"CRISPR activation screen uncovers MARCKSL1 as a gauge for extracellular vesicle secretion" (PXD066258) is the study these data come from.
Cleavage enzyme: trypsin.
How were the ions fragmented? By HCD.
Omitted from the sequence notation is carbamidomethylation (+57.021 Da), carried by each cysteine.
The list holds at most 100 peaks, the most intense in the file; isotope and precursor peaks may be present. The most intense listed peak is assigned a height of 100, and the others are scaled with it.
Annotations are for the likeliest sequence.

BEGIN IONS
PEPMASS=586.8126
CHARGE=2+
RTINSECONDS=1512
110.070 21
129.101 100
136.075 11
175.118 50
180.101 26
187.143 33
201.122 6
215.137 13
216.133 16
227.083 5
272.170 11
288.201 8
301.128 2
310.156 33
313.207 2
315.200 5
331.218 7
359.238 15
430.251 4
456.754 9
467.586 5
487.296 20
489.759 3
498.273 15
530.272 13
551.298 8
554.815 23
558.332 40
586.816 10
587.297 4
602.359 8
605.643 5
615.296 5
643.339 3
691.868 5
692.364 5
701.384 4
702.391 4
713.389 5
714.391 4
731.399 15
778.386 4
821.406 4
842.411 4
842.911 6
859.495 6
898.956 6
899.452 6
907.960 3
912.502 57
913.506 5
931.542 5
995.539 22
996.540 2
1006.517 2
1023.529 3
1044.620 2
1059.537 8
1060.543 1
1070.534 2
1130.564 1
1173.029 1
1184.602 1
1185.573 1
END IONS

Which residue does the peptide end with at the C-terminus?
R, arginine.

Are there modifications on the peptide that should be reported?
Yes, the peptide bears oxidation on M2 and biotinylation on K3.

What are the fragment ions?
y1 = 175.118, y2 = 288.201, y3 = 359.238, y6^2 = 456.754, y4 = 487.296, y7-64^2 = 498.273, y7^2 = 530.272, b3-64 = 551.298, precursor-64^2 = 554.815, y5 = 558.332, precursor^2 = 586.816, b3 = 615.296, y6 = 912.502, y6 M+1 = 913.506, y7-64 = 995.539, y7-64 M+1 = 996.540, y7 = 1059.537, y7 M+1 = 1060.543

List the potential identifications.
{"IM(ox)K(bio)AQALR": 0.90}

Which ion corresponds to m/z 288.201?
At m/z 288.201: y2, corresponding to the last 2 residues (LR), charge 1+.